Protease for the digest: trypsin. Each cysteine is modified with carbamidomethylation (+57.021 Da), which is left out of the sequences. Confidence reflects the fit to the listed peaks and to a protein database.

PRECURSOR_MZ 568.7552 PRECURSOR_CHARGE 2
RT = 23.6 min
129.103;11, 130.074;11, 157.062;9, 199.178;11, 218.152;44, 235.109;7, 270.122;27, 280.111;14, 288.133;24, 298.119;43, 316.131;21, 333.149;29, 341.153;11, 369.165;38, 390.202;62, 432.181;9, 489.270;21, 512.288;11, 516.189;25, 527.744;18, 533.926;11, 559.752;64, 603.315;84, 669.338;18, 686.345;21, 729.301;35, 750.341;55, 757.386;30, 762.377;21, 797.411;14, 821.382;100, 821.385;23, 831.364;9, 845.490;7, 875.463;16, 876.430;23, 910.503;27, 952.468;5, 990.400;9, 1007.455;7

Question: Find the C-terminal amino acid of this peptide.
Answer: Lysine, K.

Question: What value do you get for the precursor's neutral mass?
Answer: Applying (m/z − 1.00728) × 2 yields 1135.496 Da.

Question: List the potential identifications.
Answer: EWAM[+15.9949]NVGDAK [0.99]

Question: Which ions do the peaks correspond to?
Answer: y8 821.38 | y6 603.32 | prec-H2O^2 559.75 | y4 390.20 | y7 750.34 | y2 218.15 | b2-H2O 298.12 | b3-H2O 369.17 | b6-H2O 729.30 | y8-CH4SO 757.39 | b4-H2O 516.19 | a2 288.13 | b2 316.13 | y5 489.27 | y1-H2O 129.10 | b9 990.40 | y9 1007.46

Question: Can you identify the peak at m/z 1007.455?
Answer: The signal at m/z 1007.455 corresponds to y9, namely the last 9 residues (WAMNVGDAK), charge 1+.

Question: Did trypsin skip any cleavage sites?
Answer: There are none.

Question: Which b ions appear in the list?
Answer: b2 and b9.

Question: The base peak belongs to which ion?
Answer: mz=821.382; ion=y8; description=the last 8 residues (AMNVGDAK), charge 1+